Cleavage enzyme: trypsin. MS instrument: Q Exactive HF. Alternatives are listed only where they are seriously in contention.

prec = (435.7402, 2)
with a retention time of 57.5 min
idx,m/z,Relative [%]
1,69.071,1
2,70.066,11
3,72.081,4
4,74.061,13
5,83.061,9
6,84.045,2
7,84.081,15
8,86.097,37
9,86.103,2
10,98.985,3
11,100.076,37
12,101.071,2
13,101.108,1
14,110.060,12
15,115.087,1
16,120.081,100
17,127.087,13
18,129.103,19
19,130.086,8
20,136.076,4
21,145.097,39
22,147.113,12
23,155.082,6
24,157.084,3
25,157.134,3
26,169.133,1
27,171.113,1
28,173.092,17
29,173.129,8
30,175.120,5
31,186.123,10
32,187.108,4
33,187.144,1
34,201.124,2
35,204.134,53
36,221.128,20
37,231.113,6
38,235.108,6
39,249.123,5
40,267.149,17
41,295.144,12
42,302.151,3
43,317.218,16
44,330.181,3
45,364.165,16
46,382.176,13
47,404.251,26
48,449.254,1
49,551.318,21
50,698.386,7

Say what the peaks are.
y1 (147.11), y2 (204.13), y3 (317.22), y4 (404.25), y5 (551.32), y6 (698.39), b2 (173.09), y1-H2O (129.10), y1-NH3 (130.09), y2-H2O (186.12), y2-NH3 (187.11), b2-H2O (155.08), b3-H2O (302.15), a2 (145.10), internal-IG (171.11), internal-SI-CO (173.13), internal-SI (201.12), internal-TF-CO (221.13), internal-TF-H2O (231.11), internal-FS (235.11), internal-TF (249.12), internal-FF-CO (267.15), internal-FF (295.14), internal-FFS-H2O (364.17), internal-FFS (382.18), T immonium (74.06), K-NH3 immonium (84.08), L/I immonium (86.10), K immonium (101.11), F immonium (120.08)

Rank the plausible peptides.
{"ATFFSIGK": "99%"}

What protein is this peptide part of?
Chitooligosaccharide deacetylase (SAMN04488557_0902, A0A1I7N075, Hyphomicrobium facile), residues 94 to 101; it is shared, with other genes numbering 1.

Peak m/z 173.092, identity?
The peak at m/z 173.092 is the ion b2, which here means the first 2 residues (AT), charge 1+.